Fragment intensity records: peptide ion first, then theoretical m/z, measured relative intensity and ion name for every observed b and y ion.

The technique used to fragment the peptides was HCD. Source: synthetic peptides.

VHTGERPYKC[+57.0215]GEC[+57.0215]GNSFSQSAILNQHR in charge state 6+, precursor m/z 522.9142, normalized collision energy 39
156.593	12 (y2++)
175.119	457 (y1+)
237.135	1000 (b2+)
277.643	32 (y4++)
312.178	247 (y2+)
334.185	198 (y5++)
338.182	126 (b3+)
356.197	34 (y9+++)
390.727	133 (y6++)
426.246	57 (y7++)
440.236	221 (y3+)
469.762	148 (y8++)
470.735	39 (b8++)
524.246	30 (b5+)
544.573	26 (b14+++)
554.279	761 (y4+)
582.588	28 (b15+++)
667.363	804 (y5+)
680.347	34 (b6+)
707.830	27 (b12++)
780.448	225 (y6+)
816.356	31 (b14++)
851.485	140 (y7+)
873.378	41 (b15++)
938.517	155 (y8+)
1178.531	26 (y20++)

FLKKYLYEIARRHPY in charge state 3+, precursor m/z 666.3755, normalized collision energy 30
182.081	64 (y1+)
261.160	70 (b2+)
279.134	131 (y2+)
389.255	11 (b3+)
416.193	31 (y3+)
456.762	80 (y7++)
517.350	19 (b4+)
521.283	18 (y8++)
572.294	11 (y4+)
602.815	58 (y9++)
659.357	156 (y10++)
680.413	15 (b5+)
740.888	714 (y11++)
791.467	20 (b12++)
804.936	1000 (y12++)
859.996	15 (b13++)
868.983	770 (y13++)
925.525	67 (y14++)
1085.603	10 (b8+)

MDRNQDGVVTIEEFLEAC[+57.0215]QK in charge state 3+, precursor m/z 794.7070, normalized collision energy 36
147.113	204 (y1+)
275.171	176 (y2+)
409.167	115 (b7++)
435.202	536 (y3+)
458.701	100 (b8++)
506.239	694 (y4+)
508.235	48 (b9++)
517.219	51 (b4+)
558.759	162 (b10++)
635.282	568 (y5+)
645.277	74 (b5+)
748.366	463 (y6+)
760.304	509 (b6+)
817.326	587 (b7+)
895.434	362 (y7+)
916.394	1000 (b8+)
1015.463	364 (b9+)
1024.477	247 (y8+)
1116.510	234 (b10+)
1153.519	327 (y9+)
1229.594	69 (b11+)
1266.604	77 (y10+)
1358.637	78 (b12+)
1367.651	63 (y11+)
1487.679	74 (b13+)

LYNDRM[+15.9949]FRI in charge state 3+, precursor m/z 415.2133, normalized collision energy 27
132.102	6 (y1+)
277.155	22 (b2+)
288.203	6 (y2+)
369.708	61 (y5++)
427.221	29 (y6++)
435.271	12 (y3+)
484.243	558 (y7++)
556.769	24 (b8++)
565.774	1000 (y8++)
582.307	8 (y4+)

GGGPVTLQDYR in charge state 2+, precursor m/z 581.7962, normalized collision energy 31
115.050	14 (b2+)
172.072	23 (b3+)
175.119	52 (y1+)
269.124	110 (b4+)
338.182	499 (y2+)
368.193	80 (b5+)
447.738	3 (y7++)
453.209	96 (y3+)
469.241	39 (b6+)
496.264	130 (y8++)
524.775	19 (y9++)
581.268	256 (y4+)
694.352	429 (y5+)
795.400	1000 (y6+)
894.468	203 (y7+)
991.521	55 (y8+)
1048.542	15 (y9+)

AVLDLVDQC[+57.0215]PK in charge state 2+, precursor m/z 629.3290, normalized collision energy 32
147.113	75 (y1+)
171.113	932 (b2+)
244.166	308 (y2+)
284.197	136 (b3+)
399.224	344 (b4+)
404.196	321 (y3+)
430.221	38 (y7++)
512.308	91 (b5+)
532.255	407 (y4+)
544.276	22 (y9++)
611.376	10 (b6+)
647.282	886 (y5+)
746.350	1000 (y6+)
859.434	609 (y7+)
974.461	938 (y8+)
1087.545	560 (y9+)